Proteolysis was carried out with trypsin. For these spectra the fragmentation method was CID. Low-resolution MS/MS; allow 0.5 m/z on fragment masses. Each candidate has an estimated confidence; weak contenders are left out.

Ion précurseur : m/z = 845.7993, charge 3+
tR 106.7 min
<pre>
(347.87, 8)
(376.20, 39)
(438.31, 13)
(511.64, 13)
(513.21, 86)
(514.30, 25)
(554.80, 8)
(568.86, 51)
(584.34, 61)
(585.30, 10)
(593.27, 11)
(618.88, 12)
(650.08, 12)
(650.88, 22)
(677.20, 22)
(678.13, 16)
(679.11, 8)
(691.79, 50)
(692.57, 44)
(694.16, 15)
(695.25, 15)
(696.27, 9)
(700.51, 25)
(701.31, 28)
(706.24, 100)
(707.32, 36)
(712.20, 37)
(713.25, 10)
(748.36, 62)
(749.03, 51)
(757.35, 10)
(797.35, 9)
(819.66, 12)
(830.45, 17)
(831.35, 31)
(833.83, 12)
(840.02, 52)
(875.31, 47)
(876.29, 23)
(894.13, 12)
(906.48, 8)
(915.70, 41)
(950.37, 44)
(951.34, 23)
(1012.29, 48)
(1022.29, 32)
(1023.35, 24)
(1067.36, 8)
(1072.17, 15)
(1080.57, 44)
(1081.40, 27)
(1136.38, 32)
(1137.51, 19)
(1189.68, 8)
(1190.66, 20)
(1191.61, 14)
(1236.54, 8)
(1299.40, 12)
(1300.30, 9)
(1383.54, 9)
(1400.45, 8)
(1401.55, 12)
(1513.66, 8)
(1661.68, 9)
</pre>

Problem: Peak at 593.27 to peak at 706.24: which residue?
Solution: Here the gap is 112.97, a match for leucine or isoleucine (L/I) with its residue mass of 113.08.

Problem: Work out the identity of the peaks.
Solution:
mz,ion
376.20,y1
513.21,y2
584.34,y3
712.20,y4
875.31,y5
438.31,y5²⁺
1022.29,y6
511.64,y6²⁺
1236.54,y8
618.88,y8²⁺
915.70,y12²⁺
1072.17,y15²⁺
593.27,b3
706.24,b4
950.37,b6
1136.38,b7
1299.40,b8
650.08,b8²⁺
1400.45,b9
701.31,b9²⁺
1513.66,b10
757.35,b10²⁺
831.35,b11²⁺
1012.29,b14²⁺
1080.57,b15²⁺
694.16,y4-H2O
695.25,y4-NH3
906.48,y12-H2O²⁺
748.36,b10-H2O²⁺
840.02,prec-H2O³⁺
514.30,y2 13C
585.30,y3 13C
696.27,y4-NH3 13C
707.32,b4 13C
713.25,y4 13C
876.29,y5 13C
951.34,b6 13C
1023.35,y6 13C
1137.51,b7 13C
1300.30,b8 13C

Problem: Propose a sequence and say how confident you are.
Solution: [TMT6plex]-YSLLPFWYTLFYQAHK[TMT6plex], 99%

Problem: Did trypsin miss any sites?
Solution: The peptide contains none.